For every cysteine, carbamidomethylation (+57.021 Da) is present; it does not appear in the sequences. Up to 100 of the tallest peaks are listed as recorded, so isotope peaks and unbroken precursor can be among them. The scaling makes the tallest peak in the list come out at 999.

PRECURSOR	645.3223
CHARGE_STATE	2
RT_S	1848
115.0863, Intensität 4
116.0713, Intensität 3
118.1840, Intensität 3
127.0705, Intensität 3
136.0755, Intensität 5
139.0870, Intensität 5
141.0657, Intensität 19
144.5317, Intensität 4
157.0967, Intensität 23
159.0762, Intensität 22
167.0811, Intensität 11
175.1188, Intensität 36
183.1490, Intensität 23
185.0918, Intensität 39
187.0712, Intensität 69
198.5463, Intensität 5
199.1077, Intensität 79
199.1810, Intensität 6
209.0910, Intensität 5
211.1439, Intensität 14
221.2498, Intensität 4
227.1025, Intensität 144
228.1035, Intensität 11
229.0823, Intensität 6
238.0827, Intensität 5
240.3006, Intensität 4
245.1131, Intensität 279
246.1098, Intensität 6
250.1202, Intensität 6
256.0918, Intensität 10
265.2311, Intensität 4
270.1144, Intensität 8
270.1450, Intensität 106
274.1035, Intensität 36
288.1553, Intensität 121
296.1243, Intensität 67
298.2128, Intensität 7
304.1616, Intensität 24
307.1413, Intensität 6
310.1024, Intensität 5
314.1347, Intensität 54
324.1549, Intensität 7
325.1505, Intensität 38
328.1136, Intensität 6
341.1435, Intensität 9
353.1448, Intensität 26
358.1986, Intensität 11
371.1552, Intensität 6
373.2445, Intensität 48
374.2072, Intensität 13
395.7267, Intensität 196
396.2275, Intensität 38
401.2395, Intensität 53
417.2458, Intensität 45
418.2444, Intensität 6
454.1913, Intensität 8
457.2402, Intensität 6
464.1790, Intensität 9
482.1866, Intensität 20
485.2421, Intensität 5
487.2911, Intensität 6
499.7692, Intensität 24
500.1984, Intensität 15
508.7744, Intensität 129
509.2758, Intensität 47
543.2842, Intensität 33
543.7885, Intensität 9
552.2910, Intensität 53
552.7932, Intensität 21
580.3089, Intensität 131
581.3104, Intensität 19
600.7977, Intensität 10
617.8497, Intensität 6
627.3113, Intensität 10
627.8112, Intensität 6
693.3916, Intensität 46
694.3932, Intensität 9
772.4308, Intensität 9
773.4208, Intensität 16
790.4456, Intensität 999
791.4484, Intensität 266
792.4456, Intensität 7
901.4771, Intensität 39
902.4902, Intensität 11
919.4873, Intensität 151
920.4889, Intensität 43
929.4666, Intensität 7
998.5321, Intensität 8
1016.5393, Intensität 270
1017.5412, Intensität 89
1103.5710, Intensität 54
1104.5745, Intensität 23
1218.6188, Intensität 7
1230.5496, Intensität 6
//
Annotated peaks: 175.1188 -> y1 +R, 304.1616 -> y2 +E, 417.2458 -> y3 +L, 580.3089 -> y4 +Y, 693.3916 -> y5 +I, 790.4456 -> y6 +P, 395.7267 -> y6++, 919.4873 -> y7 +E, 1016.5393 -> y8 +P, 508.7744 -> y8++, 1103.5710 -> y9 +S, 552.2910 -> y9++, 187.0712 -> b2 +AD, 274.1035 -> b3 +S, 371.1552 -> b4 +P, 500.1984 -> b5 +E, 772.4308 -> y6-H2O, 773.4208 -> y6-NH3, 901.4771 -> y7-H2O, 998.5321 -> y8-H2O, 499.7692 -> y8-H2O++, 543.2842 -> y9-H2O++, 600.7977 -> y10-H2O++, 256.0918 -> b3-H2O, 353.1448 -> b4-H2O, 482.1866 -> b5-H2O, 159.0762 -> a2, 246.1098 -> a3, 157.0967 -> internal SP-CO, 167.0811 -> internal SP-H2O, 183.1490 -> internal PI-CO, 185.0918 -> internal SP, 199.1077 -> internal PE-CO, 209.0910 -> internal PE-H2O, 211.1439 -> internal PI, 227.1025 -> internal PE, 296.1243 -> internal SPE-H2O, 314.1347 -> internal SPE, 324.1549 -> internal PEP, 374.2072 -> internal PIY, 487.2911 -> internal PIYL, 136.0755 -> imm Y, 228.1035 -> internal PE 13C, 396.2275 -> y6++ 13C, 509.2758 -> y8++ 13C, 543.7885 -> y9-H2O++ 13C, 552.7932 -> y9++ 13C, 581.3104 -> y4 13C, 694.3932 -> y5 13C, 791.4484 -> y6 13C, 792.4456 -> y6 13C2, 920.4889 -> y7 13C, 1017.5412 -> y8 13C, 1104.5745 -> y9 13C
Candidates, best first: {"ADSPEPIYLER": 0.99}
Modified residues: none
Theoretical neutral mass: 1288.6299 Da
Explained intensity: 80%
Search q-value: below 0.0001
Order not fixed by the main ion series: A1-D2

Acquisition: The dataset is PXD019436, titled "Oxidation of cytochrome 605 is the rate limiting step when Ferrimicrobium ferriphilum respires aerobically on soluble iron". In terms of species, the sample is from Ferrimicrobium acidiphilum DSM 19497. Sample details: strain: DSM 19497; material: cells. The peptides come from proteins digested with trypsin. The fragmentation method was HCD, and the measurements were made on Orbitrap Fusion.